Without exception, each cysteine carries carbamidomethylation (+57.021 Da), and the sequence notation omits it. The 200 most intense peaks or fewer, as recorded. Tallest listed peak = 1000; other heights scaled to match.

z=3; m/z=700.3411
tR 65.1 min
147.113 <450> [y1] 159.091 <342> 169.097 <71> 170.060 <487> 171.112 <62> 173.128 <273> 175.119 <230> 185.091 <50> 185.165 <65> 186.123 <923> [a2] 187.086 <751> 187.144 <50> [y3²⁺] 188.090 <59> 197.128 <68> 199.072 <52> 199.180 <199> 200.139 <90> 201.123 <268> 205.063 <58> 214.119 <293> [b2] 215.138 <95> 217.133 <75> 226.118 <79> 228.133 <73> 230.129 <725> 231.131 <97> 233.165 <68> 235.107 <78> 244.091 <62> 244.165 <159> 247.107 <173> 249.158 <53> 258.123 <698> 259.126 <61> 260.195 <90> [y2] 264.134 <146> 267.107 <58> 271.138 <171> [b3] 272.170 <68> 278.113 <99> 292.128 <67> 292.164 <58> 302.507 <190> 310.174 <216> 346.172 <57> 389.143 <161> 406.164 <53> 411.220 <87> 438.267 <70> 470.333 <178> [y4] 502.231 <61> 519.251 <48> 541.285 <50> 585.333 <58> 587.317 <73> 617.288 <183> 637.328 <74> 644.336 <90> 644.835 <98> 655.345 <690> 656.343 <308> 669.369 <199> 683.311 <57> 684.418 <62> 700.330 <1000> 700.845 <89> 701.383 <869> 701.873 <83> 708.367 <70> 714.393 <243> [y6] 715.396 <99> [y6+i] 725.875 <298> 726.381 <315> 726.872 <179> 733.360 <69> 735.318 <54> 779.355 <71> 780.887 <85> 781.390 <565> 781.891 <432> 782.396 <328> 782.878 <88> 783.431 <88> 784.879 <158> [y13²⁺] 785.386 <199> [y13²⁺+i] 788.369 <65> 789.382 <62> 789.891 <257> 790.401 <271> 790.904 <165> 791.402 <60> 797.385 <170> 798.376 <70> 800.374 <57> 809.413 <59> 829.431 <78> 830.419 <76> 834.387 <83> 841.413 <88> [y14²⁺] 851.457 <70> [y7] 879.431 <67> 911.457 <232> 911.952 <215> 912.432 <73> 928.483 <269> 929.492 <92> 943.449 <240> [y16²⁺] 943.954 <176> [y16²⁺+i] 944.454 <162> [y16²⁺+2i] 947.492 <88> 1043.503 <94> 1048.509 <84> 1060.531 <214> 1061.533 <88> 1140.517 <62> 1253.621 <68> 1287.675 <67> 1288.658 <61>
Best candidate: NVGM[+15.9949]LAEM[+15.9949]LQEHDEPILK
ID confidence: 99%
Modified residues: oxidation on M4 and oxidation on M8
Error: -2.9 ppm
Measured neutral mass: 2098.001 Da
Stretches of unproven order: N1-V2, A6-E11, D13-E14

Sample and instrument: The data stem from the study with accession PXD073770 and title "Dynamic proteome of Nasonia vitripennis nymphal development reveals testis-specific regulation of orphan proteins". Species: Nasonia vitripennis. Protease for the digest: trypsin. The instrument used was Q Exactive HF.